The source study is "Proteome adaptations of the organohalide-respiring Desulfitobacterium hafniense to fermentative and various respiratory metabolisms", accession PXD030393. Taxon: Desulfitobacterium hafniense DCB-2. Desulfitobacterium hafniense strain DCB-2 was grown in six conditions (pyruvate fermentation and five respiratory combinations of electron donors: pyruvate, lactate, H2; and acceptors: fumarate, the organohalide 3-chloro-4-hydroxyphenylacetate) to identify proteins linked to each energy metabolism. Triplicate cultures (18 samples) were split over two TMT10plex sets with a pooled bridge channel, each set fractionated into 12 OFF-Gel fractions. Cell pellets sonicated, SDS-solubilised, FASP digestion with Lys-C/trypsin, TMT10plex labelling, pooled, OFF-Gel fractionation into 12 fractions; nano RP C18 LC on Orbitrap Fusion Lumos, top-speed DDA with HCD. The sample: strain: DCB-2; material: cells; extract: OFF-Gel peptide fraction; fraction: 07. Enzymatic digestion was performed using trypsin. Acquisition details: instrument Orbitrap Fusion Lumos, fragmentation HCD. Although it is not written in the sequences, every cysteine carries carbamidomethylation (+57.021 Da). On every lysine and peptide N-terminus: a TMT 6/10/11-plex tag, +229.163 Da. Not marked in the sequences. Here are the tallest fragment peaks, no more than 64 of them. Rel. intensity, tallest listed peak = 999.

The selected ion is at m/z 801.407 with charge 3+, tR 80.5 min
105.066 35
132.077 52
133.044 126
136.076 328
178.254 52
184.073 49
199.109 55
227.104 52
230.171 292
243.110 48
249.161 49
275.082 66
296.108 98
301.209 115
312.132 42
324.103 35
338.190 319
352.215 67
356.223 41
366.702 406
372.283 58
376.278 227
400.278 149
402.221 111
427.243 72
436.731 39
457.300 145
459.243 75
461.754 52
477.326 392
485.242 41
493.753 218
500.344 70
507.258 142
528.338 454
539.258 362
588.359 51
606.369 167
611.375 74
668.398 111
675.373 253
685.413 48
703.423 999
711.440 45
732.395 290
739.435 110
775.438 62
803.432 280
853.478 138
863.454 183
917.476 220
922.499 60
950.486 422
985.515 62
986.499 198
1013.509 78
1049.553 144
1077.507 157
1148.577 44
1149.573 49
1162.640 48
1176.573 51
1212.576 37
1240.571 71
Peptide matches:
1. AVGAM(ox)GANCYLVSCPETK, firm
Modified residues: oxidation on M5
Molecular formula: C96[13C]8H170N24[15N]2O32S3
Calculated monoisotopic mass: 2401.1846 Da
Matched intensity: 72%
Observed mass: 2401.199 Da
Ions assigned:
105.066 35 ?
132.077 52 ?
133.044 126 Imm-C(cam)
136.076 328 Imm-Y
178.254 52 ?
184.073 49 ?
199.109 55 internal-PE-CO
227.104 52 internal-PE
230.171 292 cleaved tag
243.110 48 internal-GAN
249.161 49 ?
275.082 66 internal-NC
296.108 98 internal-CY-CO
301.209 115 b1
312.132 42 ?
324.103 35 internal-CY
338.190 319 ?
352.215 67 y4++
356.223 41 ?
366.702 406 ?
372.283 58 a2
376.278 227 y1
400.278 149 b2
402.221 111 ?
427.243 72 ?
436.731 39 ?
457.300 145 b3
459.243 75 ?
461.754 52 ?
477.326 392 y2
485.242 41 ?
493.753 218 ?
500.344 70 a4
507.258 142 ?
528.338 454 b4
539.258 362 ?
588.359 51 y3-H2O
606.369 167 y3
611.375 74 b5-CH4SO
668.398 111 b6-CH4SO
675.373 253 b5
685.413 48 y4-H2O
703.423 999 y4
711.440 45 ?
732.395 290 b6
739.435 110 b7-CH4SO
775.438 62 a7
803.432 280 b7
853.478 138 b8-CH4SO
863.454 183 y5
917.476 220 b8
922.499 60 ?
950.486 422 y6
985.515 62 ?
986.499 198 ?
1013.509 78 b9-CH4SO
1049.553 144 y7
1077.507 157 b9
1148.577 44 ?
1149.573 49 ?
1162.640 48 y8
1176.573 51 b10-CH4SO
1212.576 37 a10
1240.571 71 b10